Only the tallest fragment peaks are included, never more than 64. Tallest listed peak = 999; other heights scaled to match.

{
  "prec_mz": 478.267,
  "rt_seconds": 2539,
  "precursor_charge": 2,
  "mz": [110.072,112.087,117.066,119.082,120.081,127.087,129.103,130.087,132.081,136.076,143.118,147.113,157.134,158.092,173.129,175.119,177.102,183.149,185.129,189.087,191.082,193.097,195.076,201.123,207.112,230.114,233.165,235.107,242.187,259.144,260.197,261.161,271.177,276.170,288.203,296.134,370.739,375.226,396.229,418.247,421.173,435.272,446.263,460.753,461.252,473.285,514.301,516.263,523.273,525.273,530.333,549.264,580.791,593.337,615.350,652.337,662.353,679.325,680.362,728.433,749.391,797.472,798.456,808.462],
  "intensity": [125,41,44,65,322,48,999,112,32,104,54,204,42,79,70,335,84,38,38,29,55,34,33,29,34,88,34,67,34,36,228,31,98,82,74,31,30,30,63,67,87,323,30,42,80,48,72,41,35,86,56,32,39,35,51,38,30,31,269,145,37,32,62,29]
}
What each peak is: 147.113: y1 +K; 260.197: y2 +L; 375.226: y3 +D; 446.263: y4 +A; 593.337: y5 +F; 680.362: y6 +S; 808.462: y7 +K; 276.170: b2 +FK; 129.103: y1-18; 130.087: y1-17; 242.187: y2-18; 662.353: y6-18; 259.144: b2-17; 421.173: internal-SFAD; 120.081: imm F
Best match: FKSFADLK (99%)
PTMs: none | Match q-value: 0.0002 | Source protein: Transferrin-like domain-containing protein (GEV33_008718, A0A8J6LC27) | Position in protein: 763-770 | Order not fixed by the main ion series: none

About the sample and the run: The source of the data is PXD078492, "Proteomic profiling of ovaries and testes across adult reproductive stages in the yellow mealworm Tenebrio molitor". This sample is of Tenebrio molitor origin. Conditions of this sample: material: ovary; time: 1 days post-eclosion. Digestion of the proteins employed trypsin. Setup: Q Exactive HF, HCD.